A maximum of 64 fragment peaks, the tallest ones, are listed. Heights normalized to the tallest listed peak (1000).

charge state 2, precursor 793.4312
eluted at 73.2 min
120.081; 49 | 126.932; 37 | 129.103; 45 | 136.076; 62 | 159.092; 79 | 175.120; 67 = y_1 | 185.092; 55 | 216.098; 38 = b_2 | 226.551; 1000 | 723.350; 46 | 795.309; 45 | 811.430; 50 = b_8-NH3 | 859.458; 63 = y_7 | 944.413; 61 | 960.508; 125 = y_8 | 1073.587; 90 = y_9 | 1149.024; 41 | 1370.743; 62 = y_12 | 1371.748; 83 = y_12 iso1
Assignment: NTPSILTTLQENVR, probability 90%
Formula: C67H116N20O24
Error: +0.4 ppm
Share of listed intensity explained: 28%
Bonds covered: 5 of 13
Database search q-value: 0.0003
Protein: serine C-palmitoyltransferase (FOMPIDRAFT_1023008, S8EAC5)
Residues: 388-401
Measured neutral mass: 1584.848 Da
Residues whose order the peaks leave open: N1-T2, P3-I5, T8-V13

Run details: Sample origin: Fomitopsis pinicola. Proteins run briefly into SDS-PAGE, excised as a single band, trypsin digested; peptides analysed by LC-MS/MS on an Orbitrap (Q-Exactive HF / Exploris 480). Enzyme: trypsin. The instrument used was Orbitrap Exploris 480.